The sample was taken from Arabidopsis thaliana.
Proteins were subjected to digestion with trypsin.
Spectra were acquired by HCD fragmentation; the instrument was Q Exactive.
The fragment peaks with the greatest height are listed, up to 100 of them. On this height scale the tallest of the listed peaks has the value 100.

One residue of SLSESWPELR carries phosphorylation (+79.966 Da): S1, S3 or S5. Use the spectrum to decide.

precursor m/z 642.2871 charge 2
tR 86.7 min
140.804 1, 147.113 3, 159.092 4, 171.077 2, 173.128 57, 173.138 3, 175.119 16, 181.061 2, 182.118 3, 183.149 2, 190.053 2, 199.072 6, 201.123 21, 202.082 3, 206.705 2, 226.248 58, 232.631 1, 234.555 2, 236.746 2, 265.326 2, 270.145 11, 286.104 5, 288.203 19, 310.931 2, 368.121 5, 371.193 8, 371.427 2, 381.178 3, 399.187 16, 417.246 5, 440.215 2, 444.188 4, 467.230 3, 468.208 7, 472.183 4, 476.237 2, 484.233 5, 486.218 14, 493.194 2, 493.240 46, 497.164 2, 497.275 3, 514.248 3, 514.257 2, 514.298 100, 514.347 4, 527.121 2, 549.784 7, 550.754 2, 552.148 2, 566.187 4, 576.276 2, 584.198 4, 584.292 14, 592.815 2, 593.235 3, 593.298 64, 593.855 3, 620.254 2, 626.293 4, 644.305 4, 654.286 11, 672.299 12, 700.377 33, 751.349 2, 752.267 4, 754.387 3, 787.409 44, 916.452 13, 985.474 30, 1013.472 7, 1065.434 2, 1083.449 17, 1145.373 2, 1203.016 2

Placement on S3 fits b2 at 201.123 and y8 at 1083.449; placement on S1 does not. When tested against b3 at 368.121, y6 at 787.409 and y7 at 916.452, the placement at S3 holds and the placement at S5 does not. Modification site S3, peptide SLS(ph)ESWPELR.

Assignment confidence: 99%
Identified fragments: imm. W = 159.092, a2 = 173.128, y1 = 175.119, b2 = 201.123, b3-98 = 270.145, y2 = 288.203, b3 = 368.121, b4-98 = 399.187, y3 = 417.246, b5-98 = 486.218, y8-98^2 = 493.240, b4 = 497.164, y4-17 = 497.275, y4 = 514.298, y9-98^2 = 549.784, b5-18 = 566.187, b5 = 584.198, p-98^2 = 593.298, b6-98 = 672.299, y5 = 700.377, b6-18 = 752.267, y6 = 787.409, y7 = 916.452, y8-98 = 985.474, y8-18 = 1065.434, y8 = 1083.449